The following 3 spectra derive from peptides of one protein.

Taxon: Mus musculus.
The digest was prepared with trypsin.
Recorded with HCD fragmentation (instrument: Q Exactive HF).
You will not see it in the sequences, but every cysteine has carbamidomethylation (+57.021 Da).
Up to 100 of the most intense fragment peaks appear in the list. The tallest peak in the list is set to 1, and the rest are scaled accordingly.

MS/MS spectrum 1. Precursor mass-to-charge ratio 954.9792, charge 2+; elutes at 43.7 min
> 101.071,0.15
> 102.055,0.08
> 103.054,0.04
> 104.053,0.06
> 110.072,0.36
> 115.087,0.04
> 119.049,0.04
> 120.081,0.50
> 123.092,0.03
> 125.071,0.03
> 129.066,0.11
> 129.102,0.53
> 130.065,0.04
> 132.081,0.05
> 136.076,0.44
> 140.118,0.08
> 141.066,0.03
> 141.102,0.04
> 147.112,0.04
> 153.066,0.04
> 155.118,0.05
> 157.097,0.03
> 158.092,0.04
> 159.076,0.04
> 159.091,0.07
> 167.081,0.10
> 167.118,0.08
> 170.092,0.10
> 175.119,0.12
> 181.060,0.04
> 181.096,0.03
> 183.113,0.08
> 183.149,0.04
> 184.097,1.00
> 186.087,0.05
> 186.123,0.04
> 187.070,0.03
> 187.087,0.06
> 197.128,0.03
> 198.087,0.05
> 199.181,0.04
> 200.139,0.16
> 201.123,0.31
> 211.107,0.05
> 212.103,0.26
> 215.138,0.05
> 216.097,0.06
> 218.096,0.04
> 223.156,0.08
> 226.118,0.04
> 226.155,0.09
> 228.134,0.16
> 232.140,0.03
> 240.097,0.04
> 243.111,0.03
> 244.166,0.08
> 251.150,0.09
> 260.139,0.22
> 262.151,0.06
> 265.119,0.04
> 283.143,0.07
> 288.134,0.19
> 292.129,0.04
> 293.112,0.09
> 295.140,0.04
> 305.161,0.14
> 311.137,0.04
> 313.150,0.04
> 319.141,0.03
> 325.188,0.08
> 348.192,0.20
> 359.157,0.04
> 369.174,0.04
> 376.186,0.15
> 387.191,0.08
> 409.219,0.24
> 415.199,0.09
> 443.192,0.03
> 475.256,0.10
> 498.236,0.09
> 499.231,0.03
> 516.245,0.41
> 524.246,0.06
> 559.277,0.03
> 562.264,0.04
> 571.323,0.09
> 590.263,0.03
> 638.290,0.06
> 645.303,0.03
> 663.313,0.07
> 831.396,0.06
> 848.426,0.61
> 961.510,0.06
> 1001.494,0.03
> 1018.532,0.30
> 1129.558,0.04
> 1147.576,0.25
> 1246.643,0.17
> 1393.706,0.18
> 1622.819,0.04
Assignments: 175.119 (y1) | 262.151 (y2) | 409.219 (y3) | 524.246 (y4) | 638.290 (y5) | 848.426 (y7) | 961.510 (y8) | 1018.532 (y9) | 1147.576 (y10) | 1246.643 (y11) | 1393.706 (y12) | 288.134 (b2) | 516.245 (b3) | 663.313 (b4) | 158.092 (y1-NH3) | 831.396 (y7-NH3) | 1129.558 (y10-H2O) | 498.236 (b3-H2O) | 645.303 (b4-H2O) | 260.139 (a2) | 325.188 (internal PIN) | 376.186 (internal FVE) | 475.256 (internal K(+100.02)FV) | 562.264 (internal WK(+100.02)F) | 102.055 (imm(E)) | 120.081 (imm(F)) | 159.091 (imm(W))
Rank 1: TWK(+100.02)FVEGLPINDFSR
How sure: high, 99%
Not ruled out: none close

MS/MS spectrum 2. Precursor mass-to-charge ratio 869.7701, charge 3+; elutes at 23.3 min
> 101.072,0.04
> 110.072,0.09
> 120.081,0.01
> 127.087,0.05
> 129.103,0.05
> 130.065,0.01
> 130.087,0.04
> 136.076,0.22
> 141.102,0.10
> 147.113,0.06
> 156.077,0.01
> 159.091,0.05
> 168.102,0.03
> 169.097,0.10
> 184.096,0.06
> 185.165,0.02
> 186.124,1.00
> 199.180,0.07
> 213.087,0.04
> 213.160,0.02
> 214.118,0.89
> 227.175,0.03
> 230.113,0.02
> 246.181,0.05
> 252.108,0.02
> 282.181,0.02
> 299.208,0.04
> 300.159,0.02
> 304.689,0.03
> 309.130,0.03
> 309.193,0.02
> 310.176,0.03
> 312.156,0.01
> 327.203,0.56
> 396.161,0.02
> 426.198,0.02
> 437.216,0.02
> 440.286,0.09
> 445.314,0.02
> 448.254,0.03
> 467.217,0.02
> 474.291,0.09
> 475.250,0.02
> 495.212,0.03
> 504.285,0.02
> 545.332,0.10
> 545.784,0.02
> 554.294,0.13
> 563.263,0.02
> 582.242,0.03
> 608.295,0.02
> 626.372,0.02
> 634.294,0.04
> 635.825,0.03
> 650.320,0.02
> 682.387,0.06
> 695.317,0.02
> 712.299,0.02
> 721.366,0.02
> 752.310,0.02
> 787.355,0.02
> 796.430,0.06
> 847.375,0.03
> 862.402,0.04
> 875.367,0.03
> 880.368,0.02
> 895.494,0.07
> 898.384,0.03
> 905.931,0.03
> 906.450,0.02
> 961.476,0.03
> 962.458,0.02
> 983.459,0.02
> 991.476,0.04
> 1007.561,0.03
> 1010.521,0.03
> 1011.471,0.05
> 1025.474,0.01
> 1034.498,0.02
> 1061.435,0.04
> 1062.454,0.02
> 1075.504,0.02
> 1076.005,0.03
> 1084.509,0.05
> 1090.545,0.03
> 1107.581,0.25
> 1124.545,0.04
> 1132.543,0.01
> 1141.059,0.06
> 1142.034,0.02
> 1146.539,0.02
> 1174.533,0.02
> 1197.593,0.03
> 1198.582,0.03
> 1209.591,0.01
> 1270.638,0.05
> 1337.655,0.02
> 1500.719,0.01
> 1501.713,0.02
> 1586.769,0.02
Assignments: 147.113 (y1) | 246.181 (y2) | 474.291 (y3) | 545.332 (y4) | 682.387 (y5) | 796.430 (y6) | 895.494 (y7) | 448.254 (y7^2) | 1010.521 (y8) | 1107.581 (y9) | 554.294 (y9^2) | 1270.638 (y10) | 635.825 (y10^2) | 1586.769 (y13) | 905.931 (y15^2) | 991.476 (y17^2) | 1084.509 (y18^2) | 1141.059 (y19^2) | 1197.593 (y20^2) | 214.118 (b2) | 327.203 (b3) | 440.286 (b4) | 626.372 (b5) | 1209.591 (b11) | 1337.655 (b12) | 1500.719 (b13) | 906.450 (b16^2) | 129.103 (y1-H2O) | 130.087 (y1-NH3) | 1075.504 (y18-H2O^2) | 1076.005 (y18-NH3^2) | 1132.543 (y19-NH3^2) | 309.193 (b3-H2O) | 310.176 (b3-NH3) | 1090.545 (b10-H2O) | 545.784 (b10-H2O^2) | 186.124 (a2) | 299.208 (a3) | 185.165 (internal VI-CO) | 199.180 (internal II-CO) | 213.087 (internal PD) | 213.160 (internal VI) | 227.175 (internal II) | 230.113 (internal TQ) | 252.108 (internal NH) | 309.130 (internal GNH) | 312.156 (internal PDV) | 396.161 (internal GNHS) | 426.198 (internal PDVN) | 437.216 (internal HAK(+100.02)) | 495.212 (internal WGNH) | 634.294 (internal PDVNHA) | 101.072 (imm(Q)) | 110.072 (imm(H)) | 136.076 (imm(Y)) | 159.091 (imm(W)) | 1501.713 (b13 M+1)
Rank 1: NVIIWGNHSSTQYPDVNHAK(+100.02)VK
How sure: high, 99%
Not ruled out: none close

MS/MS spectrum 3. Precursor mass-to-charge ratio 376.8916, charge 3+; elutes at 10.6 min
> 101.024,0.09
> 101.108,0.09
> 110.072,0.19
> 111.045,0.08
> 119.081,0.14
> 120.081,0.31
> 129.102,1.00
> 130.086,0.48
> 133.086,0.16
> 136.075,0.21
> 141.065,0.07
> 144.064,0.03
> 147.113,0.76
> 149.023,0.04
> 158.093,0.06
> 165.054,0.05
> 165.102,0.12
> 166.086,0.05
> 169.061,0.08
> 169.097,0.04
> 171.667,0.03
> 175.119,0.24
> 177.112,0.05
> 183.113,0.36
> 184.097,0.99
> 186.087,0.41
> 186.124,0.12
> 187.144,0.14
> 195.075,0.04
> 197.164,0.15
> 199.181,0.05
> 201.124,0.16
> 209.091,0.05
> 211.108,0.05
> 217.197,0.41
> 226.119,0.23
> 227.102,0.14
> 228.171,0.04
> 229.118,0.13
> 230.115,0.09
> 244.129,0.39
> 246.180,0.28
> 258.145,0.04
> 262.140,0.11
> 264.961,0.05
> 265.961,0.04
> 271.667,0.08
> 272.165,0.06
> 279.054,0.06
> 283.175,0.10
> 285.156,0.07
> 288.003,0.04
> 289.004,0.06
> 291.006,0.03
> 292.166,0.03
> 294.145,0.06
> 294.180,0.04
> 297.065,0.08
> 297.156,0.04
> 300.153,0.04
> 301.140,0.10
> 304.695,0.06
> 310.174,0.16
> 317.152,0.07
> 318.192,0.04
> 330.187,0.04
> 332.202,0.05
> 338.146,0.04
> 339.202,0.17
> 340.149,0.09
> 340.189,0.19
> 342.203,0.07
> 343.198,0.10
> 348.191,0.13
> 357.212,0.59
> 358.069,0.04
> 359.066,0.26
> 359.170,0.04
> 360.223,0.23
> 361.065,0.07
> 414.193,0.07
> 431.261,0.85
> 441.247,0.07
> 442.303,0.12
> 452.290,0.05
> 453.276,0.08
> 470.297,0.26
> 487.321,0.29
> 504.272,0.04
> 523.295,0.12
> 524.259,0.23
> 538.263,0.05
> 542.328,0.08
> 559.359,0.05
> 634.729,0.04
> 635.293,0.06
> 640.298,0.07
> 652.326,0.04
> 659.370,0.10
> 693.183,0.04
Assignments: 147.113 (y1) | 246.180 (y2) | 360.223 (y3) | 431.261 (y4) | 659.370 (y5) | 330.187 (y5^2) | 244.129 (b2) | 357.212 (b3) | 470.297 (b4) | 129.102 (y1-H2O) | 130.086 (y1-NH3) | 228.171 (y2-H2O) | 343.198 (y3-NH3) | 226.119 (b2-H2O) | 227.102 (b2-NH3) | 339.202 (b3-H2O) | 340.189 (b3-NH3) | 452.290 (b4-H2O) | 101.108 (a1) | 442.303 (a4) | 285.156 (internal ANV) | 342.203 (internal DLL)
Rank 1: KDLLK(+100.02)ANVK
How sure: high, 99%
Not ruled out: none close

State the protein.
Malate dehydrogenase, cytoplasmic (Mdh1, P14152).

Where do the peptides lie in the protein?
KDLLKANVK (99-107), NVIIWGNHSSTQYPDVNHAKVK (180-201), TWKFVEGLPINDFSR (296-310).

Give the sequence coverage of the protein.
The covered part amounts to 46 of 334 residues (14%).